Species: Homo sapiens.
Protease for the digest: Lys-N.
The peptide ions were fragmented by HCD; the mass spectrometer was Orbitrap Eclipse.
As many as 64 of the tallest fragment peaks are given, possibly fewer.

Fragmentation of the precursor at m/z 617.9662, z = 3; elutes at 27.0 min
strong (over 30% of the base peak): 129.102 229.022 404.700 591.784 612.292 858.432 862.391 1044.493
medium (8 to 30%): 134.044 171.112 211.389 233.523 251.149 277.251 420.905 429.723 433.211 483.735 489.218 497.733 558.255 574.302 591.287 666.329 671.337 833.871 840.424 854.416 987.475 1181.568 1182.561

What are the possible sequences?
KGDQELHGEPTRIQED
Reliability: 0.99
Could also be: none

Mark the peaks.
y7 (858.432) | y9 (1044.493) | y15^2+ (862.391) | precursor-17^3+ (612.292) | b7^2+ (404.700) | y10^2+ 13C (591.784) | b6 (671.337) | b9^2+ (497.733) | b8^2+ (433.211) | y10^2+ (591.287) | b9-17^2+ (489.218) | y10 13C (1182.561) | y10 (1181.568) | y7-18 (840.424) | y7^2+ (429.723) | y8 (987.475) | b12-17^2+ (666.329) | b5 (558.255) | y1 (134.044) | internal LH (251.149)

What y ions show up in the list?
y1, y7, y8, y9, y10 and y15.

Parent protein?
Cell adhesion molecule 3 (CADM3, Q8N126), residues 167 to 182.